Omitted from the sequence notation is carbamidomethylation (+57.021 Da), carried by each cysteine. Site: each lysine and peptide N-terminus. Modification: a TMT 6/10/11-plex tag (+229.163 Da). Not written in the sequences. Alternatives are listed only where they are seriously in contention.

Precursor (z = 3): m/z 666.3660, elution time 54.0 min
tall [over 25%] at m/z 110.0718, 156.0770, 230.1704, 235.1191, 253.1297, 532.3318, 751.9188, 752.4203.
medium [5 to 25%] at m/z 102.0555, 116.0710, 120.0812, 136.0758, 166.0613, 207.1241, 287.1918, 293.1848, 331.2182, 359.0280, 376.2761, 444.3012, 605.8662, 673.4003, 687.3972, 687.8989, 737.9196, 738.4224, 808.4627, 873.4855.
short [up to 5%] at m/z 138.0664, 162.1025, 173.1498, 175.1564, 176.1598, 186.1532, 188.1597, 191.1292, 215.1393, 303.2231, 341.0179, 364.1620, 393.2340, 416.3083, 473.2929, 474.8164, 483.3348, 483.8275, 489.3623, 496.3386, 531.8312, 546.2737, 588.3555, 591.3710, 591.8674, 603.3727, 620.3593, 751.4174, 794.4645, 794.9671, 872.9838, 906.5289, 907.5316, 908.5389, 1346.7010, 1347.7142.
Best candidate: TIFKDFYELEPH
Reliability: confident
Close rivals: none
Chemical formula: C90[13C]8H143N17[15N]2O25
Calculated monoisotopic mass: 1996.0712 Da
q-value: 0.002
Measured neutral mass: 1996.076 Da
Cleavage: one end was not made by the enzyme
Residues whose order the peaks leave open: none
Peak labels: immonium E 102.0555, immonium H 110.0718, immonium F 120.0812, immonium Y 136.0758, y_1-H2O 138.0664, y_1 156.0770, intact tag 230.1704, y_2-H2O 235.1191, y_2 253.1297, a_1 303.2231, b_1 331.2182, y_3-H2O 364.1620, a_2 416.3083, b_2 444.3012, int. KD 473.2929, b_4 2+ 474.8164, b_5 2+ 532.3318, b_3 591.3710, b_6 2+ 605.8662, int. FKD 620.3593, b_7 2+ 687.3972, b_7 2+ 13C 687.8989, b_8 2+ 751.9188, b_8 2+ 13C 752.4203, b_9 2+ 808.4627, b_10 2+ 872.9838, b_10 2+ 13C 873.4855

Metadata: Taxonomy: Mus musculus. Recorded for this sample: strain: C57BL/6 background; material: tibialis anterior muscle; health: mixed: healthy and Duchenne muscular dystrophy models; time: 16 weeks of age; multiplexed genotypes: wild type, mdx, mdx52 (3 mice each); fraction: IEF fraction 67. Peptides were generated by digestion with trypsin. Measured on Q Exactive (HCD).